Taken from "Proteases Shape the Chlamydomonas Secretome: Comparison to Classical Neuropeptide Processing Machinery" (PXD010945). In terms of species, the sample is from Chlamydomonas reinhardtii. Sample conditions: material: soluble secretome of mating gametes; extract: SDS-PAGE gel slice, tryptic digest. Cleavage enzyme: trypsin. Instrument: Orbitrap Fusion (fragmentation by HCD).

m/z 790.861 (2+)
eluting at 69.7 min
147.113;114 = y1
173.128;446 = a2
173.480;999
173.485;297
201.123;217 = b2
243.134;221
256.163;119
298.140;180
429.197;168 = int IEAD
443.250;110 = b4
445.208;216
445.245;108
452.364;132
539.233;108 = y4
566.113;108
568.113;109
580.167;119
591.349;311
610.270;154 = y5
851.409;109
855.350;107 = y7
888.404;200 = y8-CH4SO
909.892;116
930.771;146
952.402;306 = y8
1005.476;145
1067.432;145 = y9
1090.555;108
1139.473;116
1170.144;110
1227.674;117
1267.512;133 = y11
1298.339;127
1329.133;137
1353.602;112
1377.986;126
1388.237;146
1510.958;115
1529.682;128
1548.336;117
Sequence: SIIEADPNMANM(+15.99)MK
Confidence: toss-up
Lower-ranked matches: SIIEADPNMANMM(+15.99)K, toss-up
The fragments leave the site open.
Organism: Chlamydomonas reinhardtii
Observed mass: 1579.707 Da